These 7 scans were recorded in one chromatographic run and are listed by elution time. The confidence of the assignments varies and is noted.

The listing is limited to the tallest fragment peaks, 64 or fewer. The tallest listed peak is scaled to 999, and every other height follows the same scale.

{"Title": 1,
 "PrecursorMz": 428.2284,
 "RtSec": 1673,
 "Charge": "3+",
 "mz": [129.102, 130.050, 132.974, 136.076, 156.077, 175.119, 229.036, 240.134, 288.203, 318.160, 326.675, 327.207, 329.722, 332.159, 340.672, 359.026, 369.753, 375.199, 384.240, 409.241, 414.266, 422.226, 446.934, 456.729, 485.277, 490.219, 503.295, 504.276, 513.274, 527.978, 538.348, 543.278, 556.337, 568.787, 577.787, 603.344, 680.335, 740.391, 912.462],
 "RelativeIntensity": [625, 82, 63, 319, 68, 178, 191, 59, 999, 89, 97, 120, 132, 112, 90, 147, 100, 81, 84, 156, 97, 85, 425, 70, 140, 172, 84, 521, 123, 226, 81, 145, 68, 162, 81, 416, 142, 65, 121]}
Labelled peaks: 288.203 = y2, 504.276 = y4, 603.344 = y5, 175.119 = y1, 568.787 = y10-18^2+, 543.278 = b5, 680.335 = b6, 513.274 = y9^2+, 332.159 = b6-17^2+, 340.672 = b6^2+, 422.226 = parent-18^3+, 577.787 = y10^2+, 456.729 = y8^2+, 240.134 = b2-18
Best hit: KELGDHVTN(deam)LR (near certain, 99%)
Elemental formula: C54H91N17O19; Matched intensity: 45%; Bonds covered: 8 of 10; Residues whose order the peaks leave open: G4-D5, T8-N9

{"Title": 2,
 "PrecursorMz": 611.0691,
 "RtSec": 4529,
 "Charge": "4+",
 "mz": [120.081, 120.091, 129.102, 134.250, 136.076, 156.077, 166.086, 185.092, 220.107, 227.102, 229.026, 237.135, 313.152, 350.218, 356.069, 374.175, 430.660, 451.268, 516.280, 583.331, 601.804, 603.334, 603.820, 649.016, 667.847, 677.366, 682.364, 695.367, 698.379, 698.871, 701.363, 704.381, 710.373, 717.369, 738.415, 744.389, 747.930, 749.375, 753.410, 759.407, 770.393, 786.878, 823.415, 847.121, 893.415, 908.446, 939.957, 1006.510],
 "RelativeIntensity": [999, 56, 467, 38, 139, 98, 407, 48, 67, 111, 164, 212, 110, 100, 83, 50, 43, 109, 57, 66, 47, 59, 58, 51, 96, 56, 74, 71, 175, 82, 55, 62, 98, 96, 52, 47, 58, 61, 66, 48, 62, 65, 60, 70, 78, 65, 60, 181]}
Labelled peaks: 120.081 = Imm-F, 166.086 = y1, 1006.510 = b9, 136.076 = Imm-Y, 313.152 = y2, 717.369 = b13^2+, 667.847 = b12^2+, 893.415 = b8, 908.446 = y8
Best hit: KALEYAC(cam)GIKAEVVGKPSPEFF isolated at M+1 (very likely, 90%)
Elemental formula: C113H174N26O32S; Matched intensity: 40%; Bonds covered: 7 of 21; Residues whose order the peaks leave open: K1-G8, K10-E12, G15-E20

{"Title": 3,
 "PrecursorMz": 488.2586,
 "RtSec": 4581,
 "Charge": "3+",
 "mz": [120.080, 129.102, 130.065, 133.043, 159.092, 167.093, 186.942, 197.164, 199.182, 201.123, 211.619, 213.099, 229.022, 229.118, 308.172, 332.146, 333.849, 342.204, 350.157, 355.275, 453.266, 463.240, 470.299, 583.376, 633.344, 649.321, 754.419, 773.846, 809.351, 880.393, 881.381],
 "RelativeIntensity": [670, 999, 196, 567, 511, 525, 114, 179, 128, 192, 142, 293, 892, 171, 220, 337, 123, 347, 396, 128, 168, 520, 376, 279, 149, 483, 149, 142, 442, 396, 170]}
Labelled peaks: 133.043 = Imm-C(cam), 463.240 = y3, 159.092 = Imm-W, 649.321 = y4, 809.351 = y5, 350.157 = y2, 880.393 = y6, 470.299 = b4, 342.204 = LLD internal, 332.146 = y2-18, 213.099 = y1, 583.376 = b5, 453.266 = b4-17, 355.275 = b3
Best hit: KLLDIAC(cam)WIHH(cam) (likely, 75%) / none of these (long shot, 25%)

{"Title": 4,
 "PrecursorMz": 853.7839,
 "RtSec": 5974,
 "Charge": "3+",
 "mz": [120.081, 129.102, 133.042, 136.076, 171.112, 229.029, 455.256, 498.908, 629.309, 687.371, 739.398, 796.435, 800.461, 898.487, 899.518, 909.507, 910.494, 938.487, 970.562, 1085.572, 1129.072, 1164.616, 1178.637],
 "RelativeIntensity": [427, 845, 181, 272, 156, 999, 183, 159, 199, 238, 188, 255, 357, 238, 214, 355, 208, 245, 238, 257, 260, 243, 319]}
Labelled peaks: 800.461 = y7, 909.507 = b10, 136.076 = Imm-Y, 1129.072 = b22^2+, 1085.572 = y10, 796.435 = b9, 970.562 = y9, 687.371 = y6, 899.518 = y8, 739.398 = b8, 455.256 = b10^2+, 133.042 = Imm-C(cam)
Best hit: KPIGSGAQGIVC(cam)AAYDAVLDRNVAI isolated at M+1 (very likely, 90%)
Elemental formula: C111H184N32O35S; Matched intensity: 43%; Bonds covered: 9 of 24; Residues whose order the peaks leave open: K1-Q8, V11-Y15, D20-N22, V23-I25

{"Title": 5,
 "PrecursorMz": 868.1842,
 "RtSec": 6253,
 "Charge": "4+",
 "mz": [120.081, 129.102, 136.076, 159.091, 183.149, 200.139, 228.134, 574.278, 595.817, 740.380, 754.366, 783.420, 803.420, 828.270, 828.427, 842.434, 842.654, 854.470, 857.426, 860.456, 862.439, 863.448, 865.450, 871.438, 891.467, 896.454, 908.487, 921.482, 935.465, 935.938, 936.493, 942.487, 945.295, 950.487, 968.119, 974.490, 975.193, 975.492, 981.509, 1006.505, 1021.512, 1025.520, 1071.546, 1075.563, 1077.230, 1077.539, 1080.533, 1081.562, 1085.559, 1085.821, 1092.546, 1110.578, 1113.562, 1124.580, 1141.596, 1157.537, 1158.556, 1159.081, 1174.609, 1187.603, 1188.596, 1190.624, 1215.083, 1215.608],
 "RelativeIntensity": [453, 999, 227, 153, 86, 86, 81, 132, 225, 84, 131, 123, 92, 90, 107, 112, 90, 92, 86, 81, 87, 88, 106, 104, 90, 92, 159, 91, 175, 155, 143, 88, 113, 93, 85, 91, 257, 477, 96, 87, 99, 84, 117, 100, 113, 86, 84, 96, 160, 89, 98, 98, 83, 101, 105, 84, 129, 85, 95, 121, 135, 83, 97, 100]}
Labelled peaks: 120.081 = Imm-F, 136.076 = Imm-Y, 935.465 = b16^2+, 159.091 = Imm-W, 1188.596 = y21-17^2+, 574.278 = b9^2+, 754.366 = b13^2+, 1187.603 = y9, 981.509 = y16^2+, 863.448 = parent-18^4+
Best hit: KYRQENQEAVGGFFSQIGELYVVHHLWAY isolated at M+1 (toss-up, 60%) / none of these (toss-up, 40%)

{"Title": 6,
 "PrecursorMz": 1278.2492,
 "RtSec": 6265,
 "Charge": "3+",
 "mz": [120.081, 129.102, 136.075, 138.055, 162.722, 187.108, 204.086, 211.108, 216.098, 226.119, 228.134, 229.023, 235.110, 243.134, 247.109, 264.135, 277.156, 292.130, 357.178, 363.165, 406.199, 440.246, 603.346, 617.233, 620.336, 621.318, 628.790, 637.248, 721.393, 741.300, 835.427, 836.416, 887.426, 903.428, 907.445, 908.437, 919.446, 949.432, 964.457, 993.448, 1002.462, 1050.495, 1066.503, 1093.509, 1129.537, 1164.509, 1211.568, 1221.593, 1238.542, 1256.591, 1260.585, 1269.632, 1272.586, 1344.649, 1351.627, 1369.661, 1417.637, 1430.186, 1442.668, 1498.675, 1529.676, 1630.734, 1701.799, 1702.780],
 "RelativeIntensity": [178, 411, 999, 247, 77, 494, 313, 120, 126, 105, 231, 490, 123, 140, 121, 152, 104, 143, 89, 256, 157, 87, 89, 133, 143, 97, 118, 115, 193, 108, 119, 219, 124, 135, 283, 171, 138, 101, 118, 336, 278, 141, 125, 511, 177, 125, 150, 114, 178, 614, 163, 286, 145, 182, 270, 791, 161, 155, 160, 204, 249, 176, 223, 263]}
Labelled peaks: 136.075 = Imm-Y, 1369.661 = b12, 1256.591 = b11, 1093.509 = b10, 187.108 = y2, 993.448 = b18-18^2+, 907.445 = b8, 1002.462 = b18^2+, 1351.627 = b12-18, 363.165 = QYA internal, 1529.676 = b13, 228.134 = VQ internal, 1701.799 = b15, 836.416 = b7, 1498.675 = b27-17^2+, 721.393 = b6, 1630.734 = b14, 406.199 = EYI internal, 264.135 = QY-28 internal, 292.130 = QY internal, 620.336 = b5, 1050.495 = b19-17^2+, 243.134 = LE internal, 216.098 = NT internal, 964.457 = b9, 628.790 = b11^2+, 277.156 = YI internal, 357.178 = EVQ internal, 440.246 = b4-17
Best hit: KSIQYTDAGEYIC(cam)TASNTIGQDSQSMYLEVQYAP isolated at M+1 (very likely, 85%) / none of these (long shot, 15%)
Elemental formula: C165H251N41O60S2; Matched intensity: 57%; Bonds covered: 13 of 33; Residues whose order the peaks leave open: K1-Y5, S16-T18, I19-Y32, A33-P34

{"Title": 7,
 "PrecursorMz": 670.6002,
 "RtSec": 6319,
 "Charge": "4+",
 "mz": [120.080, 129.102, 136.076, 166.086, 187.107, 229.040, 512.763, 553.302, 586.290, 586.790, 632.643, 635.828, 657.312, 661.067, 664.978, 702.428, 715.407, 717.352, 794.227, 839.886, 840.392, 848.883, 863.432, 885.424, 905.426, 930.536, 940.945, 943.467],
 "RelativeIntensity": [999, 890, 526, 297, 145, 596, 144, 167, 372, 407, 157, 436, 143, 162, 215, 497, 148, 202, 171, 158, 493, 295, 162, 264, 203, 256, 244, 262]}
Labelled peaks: 120.080 = Imm-F, 136.076 = Imm-Y, 702.428 = y6, 635.828 = b11^2+, 586.790 = b10^2+ isotope, 586.290 = b10^2+, 166.086 = y1, 943.467 = b8, 930.536 = y8, 553.302 = b5, 187.107 = VS internal
Best hit: KHSSIFDQLDVVSYEEVVRLPAF isolated at M+1 (very likely, 90%)
Elemental formula: C123H188N30O37; Matched intensity: 48%; Bonds covered: 7 of 22; Residues whose order the peaks leave open: K1-I5, F6-Q8, L9-D10, V12-E15, E16-V17, V18-A22

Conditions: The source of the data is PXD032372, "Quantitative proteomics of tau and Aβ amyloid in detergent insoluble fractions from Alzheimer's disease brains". Sample: Homo sapiens. Experimental condition: material: frontal cortex; clinical group: Alzheimer's disease. The digesting enzyme was Lys-N. Tandem mass spectra were obtained on Orbitrap Eclipse by means of HCD fragmentation.